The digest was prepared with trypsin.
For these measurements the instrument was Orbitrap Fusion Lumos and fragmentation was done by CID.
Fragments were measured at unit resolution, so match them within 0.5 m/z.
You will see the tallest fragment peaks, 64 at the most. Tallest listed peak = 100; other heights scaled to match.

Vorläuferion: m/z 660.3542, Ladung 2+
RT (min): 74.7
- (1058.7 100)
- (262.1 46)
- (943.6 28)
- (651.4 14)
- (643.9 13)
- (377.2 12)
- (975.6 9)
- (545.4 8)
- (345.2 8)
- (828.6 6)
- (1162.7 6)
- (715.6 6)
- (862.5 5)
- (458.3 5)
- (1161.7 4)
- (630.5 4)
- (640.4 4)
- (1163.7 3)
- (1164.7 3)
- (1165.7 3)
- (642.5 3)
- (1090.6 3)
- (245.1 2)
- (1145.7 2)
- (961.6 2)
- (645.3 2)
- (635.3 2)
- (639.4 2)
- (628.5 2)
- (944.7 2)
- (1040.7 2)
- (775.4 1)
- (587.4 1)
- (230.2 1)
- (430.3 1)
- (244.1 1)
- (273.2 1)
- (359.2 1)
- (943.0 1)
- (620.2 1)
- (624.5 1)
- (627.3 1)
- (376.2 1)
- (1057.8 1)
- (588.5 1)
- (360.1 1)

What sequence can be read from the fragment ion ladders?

With m/z 660.3542 and charge 2+, the precursor has a neutral mass of 1318.694 Da.

y-ion series, C-terminus onward, starting at 19.018 (water plus a proton):
y2 262.1: +243.1 = possibly D + Q, or E + N, or G + W, or R + S
y3 377.2: +115.1 = D
y? 862.5: +485.3 = possibly K(+229.16) + Q
y? 975.6: +113.1 = L/I
Delta mass, final y ion to intact peptide (MH+): 344.1 = D with the terminal +229.16

b series read N-terminus first; origin at a proton (1.007):
b1 345.2: +344.2 = D with the terminal +229.16
b2 458.3: +113.1 = L/I
b3 545.4: +87.1 = S
b5 715.6: +170.2 = possibly A + V, or G + L/I
b6 828.6: +113.0 = L/I
b7 943.6: +115.0 = D
b8 1058.7: +115.1 = D
b9 1145.7: +87.0 = S
From the end of the b ladder to the whole peptide (MH+, less water): 156.0 = R

Putting the steps together: (+229.16)-DLS<170.2>LDDSR. This is not a full sequence. I and L are not distinguished.

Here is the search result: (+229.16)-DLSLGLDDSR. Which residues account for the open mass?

LG accounts for the 170.2 gap (calc. 170.106).
The whole peptide comes to 1318.693 Da, against 1318.694 measured.

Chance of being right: 99%
Matched peaks:
y2 262.1
b1 345.2
y3 377.2
b2 458.3
b3 545.4
a4 630.5
b4-H2O 640.4
y6-NH3 645.3
precursor-H2O++ 651.4
b5 715.6
b6 828.6
y8 862.5
b7 943.6
b7 13C 944.7
y9 975.6
b8 1058.7
b9 1145.7